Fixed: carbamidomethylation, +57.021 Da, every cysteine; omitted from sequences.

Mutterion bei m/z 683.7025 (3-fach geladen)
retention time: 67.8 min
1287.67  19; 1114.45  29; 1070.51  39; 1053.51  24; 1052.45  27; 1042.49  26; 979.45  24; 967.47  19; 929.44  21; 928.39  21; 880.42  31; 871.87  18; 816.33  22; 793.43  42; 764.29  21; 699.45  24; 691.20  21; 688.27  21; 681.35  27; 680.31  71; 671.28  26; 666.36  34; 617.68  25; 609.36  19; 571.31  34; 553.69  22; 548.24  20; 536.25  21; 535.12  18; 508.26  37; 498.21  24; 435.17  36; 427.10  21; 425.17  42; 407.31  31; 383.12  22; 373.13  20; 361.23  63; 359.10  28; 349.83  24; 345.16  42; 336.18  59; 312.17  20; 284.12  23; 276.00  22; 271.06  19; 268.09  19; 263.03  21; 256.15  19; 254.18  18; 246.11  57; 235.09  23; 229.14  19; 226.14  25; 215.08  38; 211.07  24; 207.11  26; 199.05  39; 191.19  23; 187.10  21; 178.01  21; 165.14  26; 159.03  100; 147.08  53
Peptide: AAFQNRPPSTWLTAYVVK
Est. probability: 99%
Mass error: +0.6 ppm
Matched intensity: 34%
Bond coverage: 10 of 17
Observed mass: 2048.086 Da
Peptide ends: one end was not made by the enzyme
Residues whose order the peaks leave open: A1-F3, N5-R6, P7-T10, T13-A14
Peak labels: 147.08 -> y1; 246.11 -> y2; 345.16 -> y3; 508.26 -> y4; 680.31 -> y6; 793.43 -> y7; 979.45 -> y8; 816.33 -> y14++; 880.42 -> y15++; 688.27 -> b6; 1070.51 -> b10; 536.25 -> b10++; 229.14 -> y2-NH3; 671.28 -> b6-NH3; 1052.45 -> b10-H2O; 159.03 -> immonium W

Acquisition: Protease used: trypsin. The spectra were recorded with HCD fragmentation. Fragments were measured at unit resolution, so match them within 0.5 m/z.